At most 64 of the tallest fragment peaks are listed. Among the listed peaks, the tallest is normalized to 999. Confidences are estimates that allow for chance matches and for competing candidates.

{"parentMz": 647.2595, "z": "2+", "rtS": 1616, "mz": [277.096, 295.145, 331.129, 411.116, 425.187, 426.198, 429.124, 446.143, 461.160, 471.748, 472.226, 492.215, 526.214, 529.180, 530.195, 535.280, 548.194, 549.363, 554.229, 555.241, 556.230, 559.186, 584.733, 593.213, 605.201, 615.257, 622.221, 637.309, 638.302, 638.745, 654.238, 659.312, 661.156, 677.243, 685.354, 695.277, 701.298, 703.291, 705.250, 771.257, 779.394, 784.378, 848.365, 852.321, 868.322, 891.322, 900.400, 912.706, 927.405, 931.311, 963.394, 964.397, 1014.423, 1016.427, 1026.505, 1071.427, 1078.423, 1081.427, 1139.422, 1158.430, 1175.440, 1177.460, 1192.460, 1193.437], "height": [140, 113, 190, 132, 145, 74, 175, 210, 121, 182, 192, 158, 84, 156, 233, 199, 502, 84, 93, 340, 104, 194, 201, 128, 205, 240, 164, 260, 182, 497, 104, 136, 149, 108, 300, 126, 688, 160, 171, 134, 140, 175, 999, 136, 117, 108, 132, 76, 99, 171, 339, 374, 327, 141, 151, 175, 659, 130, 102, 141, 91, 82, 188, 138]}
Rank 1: TNDDFFEMM[Oxidation]K, probability 0.50; TNDDFFEM[Oxidation]MK, probability 0.45
Peak identities (top candidate): 848.365 (y6), 701.298 (y5), 1078.423 (y8), 638.745 (precursor-17^2), 964.397 (y7 M+1), 963.394 (y7), 1014.423 (y8-64), 615.257 (precursor-64^2), 331.129 (b3), 1192.460 (y9), 429.124 (b4-17), 425.187 (y3), 593.213 (b5), 554.229 (y4), 1175.440 (y9-17)

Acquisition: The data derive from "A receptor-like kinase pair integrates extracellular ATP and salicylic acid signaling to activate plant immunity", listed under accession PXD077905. The sample analysed here came from Escherichia coli. In vitro kinase assay (GST or GST-P2K1cyto with PERK15kd-His, 1 mM ATP), SDS-PAGE, in-gel reduction, alkylation and trypsin digestion, C18 cleanup; timsTOF Pro 2, 30 samples-per-day method (44 min gradient), phosphosite identification. The sample: material: recombinant protein gel band from in vitro kinase reaction; extract: in-gel trypsin digest. Digest: trypsin. MS/MS acquired on timsTOF Pro 2.